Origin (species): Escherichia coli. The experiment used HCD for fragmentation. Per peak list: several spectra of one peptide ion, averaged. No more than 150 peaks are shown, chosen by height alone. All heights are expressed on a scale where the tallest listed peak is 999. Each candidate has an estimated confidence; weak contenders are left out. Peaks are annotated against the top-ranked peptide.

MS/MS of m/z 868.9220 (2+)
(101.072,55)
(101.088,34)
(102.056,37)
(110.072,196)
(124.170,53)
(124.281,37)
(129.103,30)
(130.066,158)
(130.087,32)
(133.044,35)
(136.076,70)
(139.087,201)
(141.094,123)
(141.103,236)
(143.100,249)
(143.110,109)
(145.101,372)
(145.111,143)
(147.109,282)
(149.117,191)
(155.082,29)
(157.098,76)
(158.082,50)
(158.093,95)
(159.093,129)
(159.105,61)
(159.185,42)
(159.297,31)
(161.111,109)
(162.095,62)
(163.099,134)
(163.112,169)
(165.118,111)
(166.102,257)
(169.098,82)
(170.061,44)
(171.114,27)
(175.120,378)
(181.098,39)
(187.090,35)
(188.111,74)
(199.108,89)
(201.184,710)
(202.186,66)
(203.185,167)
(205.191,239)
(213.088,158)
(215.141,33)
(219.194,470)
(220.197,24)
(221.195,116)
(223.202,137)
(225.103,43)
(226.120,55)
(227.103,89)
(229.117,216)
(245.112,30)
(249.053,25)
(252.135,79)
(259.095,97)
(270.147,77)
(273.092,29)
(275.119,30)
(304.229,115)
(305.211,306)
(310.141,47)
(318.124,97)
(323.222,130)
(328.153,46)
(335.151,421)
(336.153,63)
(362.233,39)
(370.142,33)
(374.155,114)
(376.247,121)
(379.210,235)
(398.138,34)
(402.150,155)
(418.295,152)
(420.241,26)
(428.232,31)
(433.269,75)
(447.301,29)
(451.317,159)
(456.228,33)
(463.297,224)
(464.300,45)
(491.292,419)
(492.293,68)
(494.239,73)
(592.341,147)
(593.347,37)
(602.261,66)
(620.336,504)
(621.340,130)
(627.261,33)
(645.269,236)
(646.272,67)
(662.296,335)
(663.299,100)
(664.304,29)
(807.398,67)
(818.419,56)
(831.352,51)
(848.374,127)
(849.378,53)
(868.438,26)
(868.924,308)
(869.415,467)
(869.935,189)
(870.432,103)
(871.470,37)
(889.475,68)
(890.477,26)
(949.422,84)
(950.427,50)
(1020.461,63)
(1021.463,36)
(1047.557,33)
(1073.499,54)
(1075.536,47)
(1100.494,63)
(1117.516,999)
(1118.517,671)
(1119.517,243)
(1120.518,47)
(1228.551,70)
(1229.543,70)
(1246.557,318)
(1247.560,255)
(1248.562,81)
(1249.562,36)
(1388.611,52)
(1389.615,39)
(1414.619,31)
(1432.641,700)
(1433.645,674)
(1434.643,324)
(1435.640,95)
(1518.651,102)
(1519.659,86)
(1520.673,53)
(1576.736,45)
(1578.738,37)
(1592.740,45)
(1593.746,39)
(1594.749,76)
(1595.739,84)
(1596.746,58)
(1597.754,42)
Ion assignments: 175.120 y1 | 335.151 y2 | 662.296 y5 | 848.374 y6 | 949.422 y7 | 1020.461 y8 | 1117.516 y9 | 1246.557 y10 | 491.292 b1 | 620.336 b2 | 889.475 b5 | 158.093 y1-NH3 | 318.124 y2-NH3 | 645.269 y5-NH3 | 831.352 y6-NH3 | 1100.494 y9-NH3 | 1228.551 y10-H2O | 871.470 b5-H2O | 463.297 a1 | 592.341 a2 | 868.924 prec 2+ | 252.135 int(PAT-H2O) | 270.147 int(PAT) | 310.141 int(PTE-H2O) | 328.153 int(PTE) | 456.228 int(PATW) | 102.056 Imm-E | 133.044 Imm-C(cam) | 159.093 Imm-W | 305.211 cleaved tag | 336.153 y2 isotope | 464.300 a1 isotope | 492.293 b1 isotope | 593.347 a2 isotope | 621.340 b2 isotope | 646.272 y5-NH3 isotope | 663.299 y5 isotope | 664.304 y5 2nd isotope | 849.378 y6 isotope | 869.415 prec 2+ isotope | 890.477 b5 isotope | 950.427 y7 isotope | 1021.463 y8 isotope | 1118.517 y9 isotope | 1119.517 y9 2nd isotope | 1120.518 y9 3rd isotope | 1229.543 y10-H2O isotope | 1247.560 y10 isotope | 1248.562 y10 2nd isotope | 1249.562 y10 3rd isotope
Interpretation: [iTRAQ8plex]-WEPATWPTEC[Carbamidomethyl]R (prob. 99%)
Formula: C71[13C]7H113N20[15N]O22S
Calculated monoisotopic mass: 1735.8295 Da
Cleavages seen: 8 of 10
Protein match: Hydrogenase-1 large chain (hyaB, P0ACD8)
Location: 490-500
Species: Escherichia coli
Order taken from the database: P7-E9